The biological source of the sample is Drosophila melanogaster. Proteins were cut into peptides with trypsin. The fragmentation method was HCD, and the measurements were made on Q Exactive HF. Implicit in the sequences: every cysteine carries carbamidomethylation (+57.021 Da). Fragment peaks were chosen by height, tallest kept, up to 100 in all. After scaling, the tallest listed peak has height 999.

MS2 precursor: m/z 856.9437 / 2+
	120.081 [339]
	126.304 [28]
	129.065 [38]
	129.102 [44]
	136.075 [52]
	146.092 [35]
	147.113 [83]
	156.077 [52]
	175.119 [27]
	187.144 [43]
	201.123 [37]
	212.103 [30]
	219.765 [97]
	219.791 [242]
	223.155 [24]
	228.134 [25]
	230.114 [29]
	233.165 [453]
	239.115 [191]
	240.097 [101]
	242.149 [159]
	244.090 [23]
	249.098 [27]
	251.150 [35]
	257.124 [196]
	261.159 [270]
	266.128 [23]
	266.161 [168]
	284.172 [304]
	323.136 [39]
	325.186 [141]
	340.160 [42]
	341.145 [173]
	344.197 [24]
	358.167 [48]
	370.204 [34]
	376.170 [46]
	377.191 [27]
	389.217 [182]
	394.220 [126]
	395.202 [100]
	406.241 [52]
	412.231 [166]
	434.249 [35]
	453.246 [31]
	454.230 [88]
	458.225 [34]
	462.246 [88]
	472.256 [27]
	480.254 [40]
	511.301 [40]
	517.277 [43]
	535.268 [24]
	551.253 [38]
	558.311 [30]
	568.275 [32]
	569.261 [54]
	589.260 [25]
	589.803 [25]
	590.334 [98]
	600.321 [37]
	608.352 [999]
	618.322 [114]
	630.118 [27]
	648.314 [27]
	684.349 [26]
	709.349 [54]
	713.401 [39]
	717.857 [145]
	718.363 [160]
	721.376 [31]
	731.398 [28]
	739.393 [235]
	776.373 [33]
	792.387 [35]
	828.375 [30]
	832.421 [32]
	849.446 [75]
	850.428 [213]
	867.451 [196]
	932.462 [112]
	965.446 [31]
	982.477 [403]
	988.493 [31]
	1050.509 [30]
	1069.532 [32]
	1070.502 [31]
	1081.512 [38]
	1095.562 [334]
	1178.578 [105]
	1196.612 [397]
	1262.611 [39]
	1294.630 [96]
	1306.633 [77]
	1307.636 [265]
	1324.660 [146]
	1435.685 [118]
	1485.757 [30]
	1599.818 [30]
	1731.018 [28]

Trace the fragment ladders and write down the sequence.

Converting the precursor at m/z 856.9437 (2+) to neutral mass gives 1711.873 Da.

y fragments, read from the C-terminus, starting with one water and one proton (19.018):
y1 147.113: +128.095 = K
y2 284.172: +137.059 = H
y3 412.231: +128.059 = Q
y4 511.301: +99.070 = V
y5 608.352: +97.051 = P
y6 739.393: +131.041 = M
y7 867.451: +128.058 = Q
y8 982.477: +115.026 = D
y9 1095.562: +113.085 = L/I
y10 1196.612: +101.050 = T
y11 1324.660: +128.048 = Q
From: last y ion; to: whole peptide (MH+); difference: 388.22 = a gap, left open

Start at 1.007 (a proton) and follow the b series from the N-terminus:
b2 261.159: +260.152 = a gap that may be F + L/I (this step gives no order)
b3 389.217: +128.058 = Q
b4 517.277: +128.060 = Q
b5 618.322: +101.045 = T

These steps get as far as <gap 260.152>QQTLDQMPVQHK, leaving the gaps open. L stands for leucine or isoleucine, which have the same mass.

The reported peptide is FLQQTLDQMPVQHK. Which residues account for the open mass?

Gap 260.152 -> FL (260.152)
The whole peptide comes to 1711.872 Da, against 1711.873 measured.

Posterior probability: 0.99
Assignments:
147.113  y1
284.172  y2
412.231  y3
511.301  y4
608.352  y5
739.393  y6
867.451  y7
982.477  y8
1095.562  y9
1196.612  y10
1324.660  y11
261.159  b2
389.217  b3
517.277  b4
618.322  b5
129.102  y1-H2O
266.161  y2-H2O
394.220  y3-H2O
395.202  y3-NH3
850.428  y7-NH3
965.446  y8-NH3
589.803  y10-H2O++
1307.636  y11-NH3
717.857  y12-H2O++
600.321  b5-H2O
713.401  b6-H2O
233.165  a2
590.334  a5
212.103  QT-H2O internal
228.134  VQ internal
230.114  QT internal
242.149  LQ internal
257.124  QQ internal
325.186  PVQ internal
458.225  QTLD internal
462.246  PVQH internal
120.081  immonium F
718.363  y12-H2O++ M+1